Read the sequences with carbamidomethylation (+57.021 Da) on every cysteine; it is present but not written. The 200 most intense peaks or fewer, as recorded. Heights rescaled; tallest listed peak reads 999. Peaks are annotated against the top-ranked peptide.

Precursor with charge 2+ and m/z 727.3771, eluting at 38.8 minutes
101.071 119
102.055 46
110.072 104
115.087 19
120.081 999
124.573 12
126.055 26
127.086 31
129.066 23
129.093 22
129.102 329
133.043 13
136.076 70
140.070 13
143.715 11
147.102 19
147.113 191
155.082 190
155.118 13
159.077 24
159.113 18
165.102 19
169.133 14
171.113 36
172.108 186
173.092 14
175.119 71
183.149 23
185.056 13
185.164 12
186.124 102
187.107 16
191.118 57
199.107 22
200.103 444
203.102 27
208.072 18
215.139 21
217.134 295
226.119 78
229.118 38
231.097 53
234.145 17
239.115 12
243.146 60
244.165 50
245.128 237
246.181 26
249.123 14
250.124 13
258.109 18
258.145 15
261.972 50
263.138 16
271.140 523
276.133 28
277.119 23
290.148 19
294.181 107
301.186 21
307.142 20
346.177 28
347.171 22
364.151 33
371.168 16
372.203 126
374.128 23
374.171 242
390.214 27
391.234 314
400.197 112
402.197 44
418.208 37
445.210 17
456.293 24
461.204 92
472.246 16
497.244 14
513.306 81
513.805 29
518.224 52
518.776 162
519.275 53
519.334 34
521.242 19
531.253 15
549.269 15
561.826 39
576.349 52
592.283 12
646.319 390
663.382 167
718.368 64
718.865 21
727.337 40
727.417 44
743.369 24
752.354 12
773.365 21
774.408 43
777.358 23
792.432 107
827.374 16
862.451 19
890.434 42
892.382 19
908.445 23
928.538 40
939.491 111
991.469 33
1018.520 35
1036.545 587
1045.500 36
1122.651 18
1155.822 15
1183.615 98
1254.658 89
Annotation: [(147.113, "y1+"), (294.181, "y2+"), (391.234, "y3+"), (519.334, "y4+"), (576.349, "y5+"), (663.382, "y6+"), (792.432, "y7+"), (939.491, "y8+"), (1036.545, "y9+"), (518.776, "y9++"), (1183.615, "y10+"), (1254.658, "y11+"), (200.103, "b2+"), (271.140, "b3+"), (418.208, "b4+"), (129.102, "y1-H2O+"), (774.408, "y7-H2O+"), (400.197, "b4-H2O+"), (773.365, "b7-H2O+"), (101.071, "a1+"), (172.108, "a2+"), (243.146, "a3+"), (390.214, "a4+"), (718.368, "precursor-H2O++"), (186.124, "internal GK"), (217.134, "internal FP-CO"), (245.128, "internal FP"), (249.123, "internal FE-CO"), (277.119, "internal FE"), (290.148, "internal AAF"), (364.151, "internal FES"), (374.171, "internal PFE"), (402.197, "internal ESGK"), (461.204, "internal PFES"), (518.224, "internal PFESG"), (521.242, "internal FPFE"), (646.319, "internal PFESGK"), (102.055, "imm(E)"), (120.081, "imm(F)"), (519.275, "y9++ isotope"), (718.865, "precursor-H2O++ isotope")]
Ranked matches:
#1 QAAFPFESGKPFK [firm, 99%]
PTMs: none | Precursor mass error: -0.3 ppm | Share of listed intensity explained: 74% | Neutral mass: 1452.740 Da

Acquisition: The sample derives from Canis lupus familiaris. The study asks how infection with canid alphaherpesvirus 1 changes canine adipose-derived mesenchymal stem cells. Cells from six donor dogs were left uninfected or infected, and the proteins they secreted into serum-free medium over 48 hours were profiled by label-free LC-MS/MS. Conditions of this sample: material: secretome (conditioned medium) of adipose-derived mesenchymal stem cells; medium: DMEM low glucose. Cleavage enzyme: trypsin. MS instrument: Q Exactive Plus.